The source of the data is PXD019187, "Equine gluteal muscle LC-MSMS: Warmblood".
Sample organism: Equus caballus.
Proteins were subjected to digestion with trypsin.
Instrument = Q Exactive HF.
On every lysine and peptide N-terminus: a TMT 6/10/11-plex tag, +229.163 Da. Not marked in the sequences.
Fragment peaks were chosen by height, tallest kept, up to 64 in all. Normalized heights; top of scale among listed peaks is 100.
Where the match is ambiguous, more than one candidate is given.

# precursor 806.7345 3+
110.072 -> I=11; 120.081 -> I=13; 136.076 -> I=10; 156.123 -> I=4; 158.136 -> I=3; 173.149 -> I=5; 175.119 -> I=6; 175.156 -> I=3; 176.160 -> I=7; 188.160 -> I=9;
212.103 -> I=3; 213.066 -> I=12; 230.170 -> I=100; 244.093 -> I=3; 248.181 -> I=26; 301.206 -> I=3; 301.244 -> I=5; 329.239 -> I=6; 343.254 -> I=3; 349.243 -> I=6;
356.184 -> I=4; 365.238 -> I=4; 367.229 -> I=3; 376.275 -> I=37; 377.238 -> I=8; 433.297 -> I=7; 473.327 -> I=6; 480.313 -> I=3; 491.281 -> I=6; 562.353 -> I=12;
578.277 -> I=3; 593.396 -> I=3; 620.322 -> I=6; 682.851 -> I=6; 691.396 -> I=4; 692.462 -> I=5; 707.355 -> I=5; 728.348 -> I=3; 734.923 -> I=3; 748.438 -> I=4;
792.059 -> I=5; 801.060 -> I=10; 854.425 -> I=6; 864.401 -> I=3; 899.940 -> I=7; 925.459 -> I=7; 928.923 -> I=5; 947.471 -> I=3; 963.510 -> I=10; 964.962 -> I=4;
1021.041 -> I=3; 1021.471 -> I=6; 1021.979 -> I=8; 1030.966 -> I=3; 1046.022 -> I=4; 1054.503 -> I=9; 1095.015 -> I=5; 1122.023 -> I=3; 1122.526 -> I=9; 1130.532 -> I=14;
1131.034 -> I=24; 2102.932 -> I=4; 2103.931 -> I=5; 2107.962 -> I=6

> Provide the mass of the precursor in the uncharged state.
2417.182 Da, i.e. (m/z − 1.00728) × 3.

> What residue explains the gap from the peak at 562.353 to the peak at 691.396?
The gap is 129.043, which matches glutamate (E), residue mass 129.043.

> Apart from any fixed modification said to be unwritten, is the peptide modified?
None to report.

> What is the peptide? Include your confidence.
FNESFAEMNRGTNEWK (0.99)

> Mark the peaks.
m/z 376.275: y1
m/z 562.353: y2
m/z 691.396: y3
m/z 963.510: y6
m/z 682.851: y9++
m/z 899.940: y13++
m/z 377.238: b1
m/z 491.281: b2
m/z 620.322: b3
m/z 707.355: b4
m/z 854.425: b5
m/z 925.459: b6
m/z 1054.503: b7
m/z 728.348: b10++
m/z 864.401: b13++
m/z 928.923: b14++
m/z 349.243: a1
m/z 801.060: p-NH3+++
m/z 120.081: imm F
m/z 230.170: intact tag

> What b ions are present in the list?
b1, b2, b3, b4, b5, b6, b7, b10, b13 and b14.

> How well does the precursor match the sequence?
Against the calculated m/z of 806.7353, the error is -1.0 ppm.